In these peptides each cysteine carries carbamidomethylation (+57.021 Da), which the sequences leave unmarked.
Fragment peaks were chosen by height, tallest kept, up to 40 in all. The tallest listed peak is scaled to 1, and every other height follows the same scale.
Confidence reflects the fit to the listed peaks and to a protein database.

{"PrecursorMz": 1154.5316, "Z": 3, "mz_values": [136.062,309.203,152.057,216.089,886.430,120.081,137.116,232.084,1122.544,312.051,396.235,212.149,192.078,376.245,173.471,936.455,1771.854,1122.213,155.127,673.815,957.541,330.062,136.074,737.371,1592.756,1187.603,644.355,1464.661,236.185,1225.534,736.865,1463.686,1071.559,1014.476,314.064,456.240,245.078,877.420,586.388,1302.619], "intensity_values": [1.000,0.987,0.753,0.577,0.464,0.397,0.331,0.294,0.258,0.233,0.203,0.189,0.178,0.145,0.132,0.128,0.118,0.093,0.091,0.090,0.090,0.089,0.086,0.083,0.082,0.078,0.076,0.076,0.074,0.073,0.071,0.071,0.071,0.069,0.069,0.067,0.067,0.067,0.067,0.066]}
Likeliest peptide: VK[Label:13C(6)15N(2)]AS[Phospho]PITNDGEDEFVPSDGLDK[Label:13C(6)15N(2)]DEYTFSPGK[Label:13C(6)15N(2)] 0.95
Mods: a heavy SILAC label on K2, phosphorylation on S4, a heavy SILAC label on K22 and a heavy SILAC label on K31 | Calculated mass: 3460.5662 Da | Mass error: +2.0 ppm | Intensity explained: 53% | Bond coverage: 12 of 30 | Neutral mass: 3460.573 Da
Peak identities:
120.081,immonium F
136.074,immonium Y
137.116,y1-H2O
155.127,y1
212.149,y2
236.185,b2
245.078,int(ED)
309.203,y3
376.245,b4-H3PO4
396.235,y4
586.388,b6-H3PO4
644.355,y6
673.815,b13-H3PO4²⁺
736.865,y13²⁺
737.371,y13²⁺ 13C
877.420,y16-H2O²⁺
886.430,y16²⁺
936.455,y8
1014.476,b9
1122.544,y20-H2O²⁺
1187.603,y10
1302.619,y11
1592.756,b15-H3PO4
1771.854,y16

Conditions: Species: Homo sapiens. Acquisition instrument: Orbitrap Fusion.